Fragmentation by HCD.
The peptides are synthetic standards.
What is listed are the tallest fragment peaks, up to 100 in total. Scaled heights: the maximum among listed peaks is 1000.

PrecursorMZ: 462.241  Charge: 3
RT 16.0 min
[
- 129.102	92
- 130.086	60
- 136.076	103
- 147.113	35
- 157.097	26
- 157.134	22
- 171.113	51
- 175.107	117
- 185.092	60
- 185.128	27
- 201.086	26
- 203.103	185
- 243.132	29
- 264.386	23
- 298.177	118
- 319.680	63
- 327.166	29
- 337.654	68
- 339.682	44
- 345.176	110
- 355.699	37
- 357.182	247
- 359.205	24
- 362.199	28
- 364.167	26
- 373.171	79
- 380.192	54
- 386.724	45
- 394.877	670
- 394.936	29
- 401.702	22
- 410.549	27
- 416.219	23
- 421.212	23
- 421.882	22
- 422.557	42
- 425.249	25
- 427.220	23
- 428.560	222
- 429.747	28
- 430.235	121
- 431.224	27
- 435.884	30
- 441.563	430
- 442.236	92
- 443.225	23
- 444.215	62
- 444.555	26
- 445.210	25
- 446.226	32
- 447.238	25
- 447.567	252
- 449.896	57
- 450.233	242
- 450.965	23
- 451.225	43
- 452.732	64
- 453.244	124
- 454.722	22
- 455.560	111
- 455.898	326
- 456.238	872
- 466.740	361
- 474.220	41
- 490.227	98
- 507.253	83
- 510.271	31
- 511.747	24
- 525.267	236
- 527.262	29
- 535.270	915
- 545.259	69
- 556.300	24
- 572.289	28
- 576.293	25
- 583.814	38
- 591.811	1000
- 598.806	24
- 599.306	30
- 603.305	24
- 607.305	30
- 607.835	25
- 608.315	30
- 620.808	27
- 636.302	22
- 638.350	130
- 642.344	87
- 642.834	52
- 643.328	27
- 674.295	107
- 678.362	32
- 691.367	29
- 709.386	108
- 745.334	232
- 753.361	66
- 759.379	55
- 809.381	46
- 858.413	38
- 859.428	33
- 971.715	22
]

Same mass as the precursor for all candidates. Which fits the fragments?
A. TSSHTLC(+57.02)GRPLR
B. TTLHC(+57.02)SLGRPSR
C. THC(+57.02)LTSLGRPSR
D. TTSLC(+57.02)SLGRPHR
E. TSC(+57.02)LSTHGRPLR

Choose B, TTLHC(+57.02)SLGRPSR.

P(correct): 0.99
What each peak is: a2+ 175.107 | b2-H2O+ 185.092 | b2+ 203.103 | b3-H2O+ 298.177 | y9+++ 357.182 | y3+ 359.205 | y7++ 386.724 | y10+++ 394.877 | a4+ 425.249 | y11+++ 428.560 | b4+ 453.244 | precursor-H2O+++ 456.238 | y8++ 466.740 | y9++ 535.270 | y10++ 591.811